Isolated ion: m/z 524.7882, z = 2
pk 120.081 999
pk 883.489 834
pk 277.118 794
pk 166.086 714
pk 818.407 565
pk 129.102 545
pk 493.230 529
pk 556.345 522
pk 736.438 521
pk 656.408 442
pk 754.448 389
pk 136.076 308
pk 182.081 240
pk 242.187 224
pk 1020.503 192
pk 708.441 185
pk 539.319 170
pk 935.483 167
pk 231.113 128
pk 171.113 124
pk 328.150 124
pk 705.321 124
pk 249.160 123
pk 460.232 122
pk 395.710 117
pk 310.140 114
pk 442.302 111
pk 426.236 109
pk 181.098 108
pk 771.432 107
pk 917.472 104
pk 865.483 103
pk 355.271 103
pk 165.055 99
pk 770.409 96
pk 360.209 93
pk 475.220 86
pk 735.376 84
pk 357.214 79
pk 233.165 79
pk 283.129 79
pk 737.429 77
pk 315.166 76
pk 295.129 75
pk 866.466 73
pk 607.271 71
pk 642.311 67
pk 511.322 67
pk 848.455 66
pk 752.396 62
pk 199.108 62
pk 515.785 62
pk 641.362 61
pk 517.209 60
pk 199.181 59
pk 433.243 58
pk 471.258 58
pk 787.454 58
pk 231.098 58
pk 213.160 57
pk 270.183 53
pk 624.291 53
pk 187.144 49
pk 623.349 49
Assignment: IKISNPTEF - 0.99
Modified residues: none; Monoisotopic mass: 1047.5601 Da; Cleavages seen: 7 of 8; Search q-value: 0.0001; Source protein: Nucleolar and spindle-associated protein 1 (NUSAP1, Q9BXS6); Protein's organism: Homo sapiens; Order not shown by the fragments: P6-T7
What each peak is: 120.081 imm. F, 166.086 y1, 171.113 int PT-CO, 181.098 int PT-H2O, 199.108 int PT, 231.098 int TE, 242.187 b2, 277.118 y2-H2O, 295.129 y2, 310.140 int PTE-H2O, 315.166 int ISN, 328.150 int PTE, 355.271 b3, 433.243 b8-H2O^2+, 442.302 b4, 475.220 y4-H2O, 493.230 y4, 515.785 precursor-H2O^2+, 539.319 b5-NH3, 556.345 b5, 607.271 y5, 736.438 b7-H2O, 754.448 b7, 865.483 b8-H2O, 866.466 b8-NH3, 883.489 b8, 917.472 y8-H2O, 935.483 y8

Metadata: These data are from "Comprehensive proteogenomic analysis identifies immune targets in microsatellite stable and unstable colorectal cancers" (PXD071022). Organism: Homo sapiens. Recorded for this sample: material: primary tumor tissue (colon); clinical group: colorectal adenocarcinoma; extract: HLA class I peptides (W6/32 immunoprecipitation). Protease: none. Source instrument: Orbitrap Ascend.